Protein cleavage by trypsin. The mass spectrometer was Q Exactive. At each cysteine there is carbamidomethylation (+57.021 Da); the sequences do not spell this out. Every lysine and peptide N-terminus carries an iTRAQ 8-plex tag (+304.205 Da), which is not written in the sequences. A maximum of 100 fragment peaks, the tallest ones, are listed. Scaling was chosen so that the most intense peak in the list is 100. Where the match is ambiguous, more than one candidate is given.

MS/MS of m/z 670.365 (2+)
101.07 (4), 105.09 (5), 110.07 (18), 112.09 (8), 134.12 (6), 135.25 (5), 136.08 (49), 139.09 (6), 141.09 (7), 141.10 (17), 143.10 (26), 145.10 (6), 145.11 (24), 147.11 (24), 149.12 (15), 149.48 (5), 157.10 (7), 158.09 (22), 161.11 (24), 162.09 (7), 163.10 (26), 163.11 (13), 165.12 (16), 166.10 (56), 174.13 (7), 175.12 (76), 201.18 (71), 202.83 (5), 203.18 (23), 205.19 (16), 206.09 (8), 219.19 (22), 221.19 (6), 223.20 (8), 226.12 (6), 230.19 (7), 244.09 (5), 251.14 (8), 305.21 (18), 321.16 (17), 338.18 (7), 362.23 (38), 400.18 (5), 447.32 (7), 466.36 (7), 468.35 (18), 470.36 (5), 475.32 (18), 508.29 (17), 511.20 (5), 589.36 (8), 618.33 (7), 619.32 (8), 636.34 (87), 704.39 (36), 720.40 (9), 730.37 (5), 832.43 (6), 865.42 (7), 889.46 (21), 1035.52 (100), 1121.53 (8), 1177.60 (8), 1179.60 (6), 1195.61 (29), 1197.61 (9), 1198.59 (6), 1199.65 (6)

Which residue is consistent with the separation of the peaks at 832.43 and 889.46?
Gap of 57.03 observed, consistent with residue mass 57.02 for glycine (G).

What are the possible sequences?
GINDQGLYR [near certain]

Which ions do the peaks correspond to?
101.07 is imm Q, 112.09 is imm R-NH3, 136.08 is imm Y, 158.09 is y1-NH3, 175.12 is y1, 321.16 is y2-NH3, 338.18 is y2, 362.23 is b1, 447.32 is a2, 475.32 is b2, 508.29 is y4, 589.36 is b3, 619.32 is y5-NH3, 636.34 is y5, 704.39 is b4, 832.43 is b5, 865.42 is y7, 889.46 is b6

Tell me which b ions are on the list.
b1, b2, b3, b4, b5 and b6.

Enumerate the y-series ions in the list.
y1, y2, y4, y5 and y7.